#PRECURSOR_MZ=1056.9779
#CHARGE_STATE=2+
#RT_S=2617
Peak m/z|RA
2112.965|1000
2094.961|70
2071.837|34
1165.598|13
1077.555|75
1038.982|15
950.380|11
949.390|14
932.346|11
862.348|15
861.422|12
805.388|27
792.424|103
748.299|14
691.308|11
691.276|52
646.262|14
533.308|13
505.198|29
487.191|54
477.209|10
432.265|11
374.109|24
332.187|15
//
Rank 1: GC(+57.02)SSIWGNSSPSTPYTVNAK
Assignment confidence: 90%
Modified residues: carbamidomethylation on C2; Formula: C90H137N25O32S; Calculated monoisotopic mass: 2111.9582 Da; Mass error: -8.0 ppm; Matched intensity: 26%; Bonds covered: 9 of 19; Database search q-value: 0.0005; Termini: one end was not made by the enzyme; Order not fixed by the main ion series: G1-S4, P11-T13, P14-V17, N18-K20
Assignments:
332.19	y3
792.42	y7
1077.56	y10
861.42	y16 2+
505.20	b5
691.28	b6
748.30	b7
862.35	b8
949.39	b9
374.11	b4-H2O
487.19	b5-H2O
932.35	b9-NH3
477.21	a5

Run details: Cleaved with trypsin.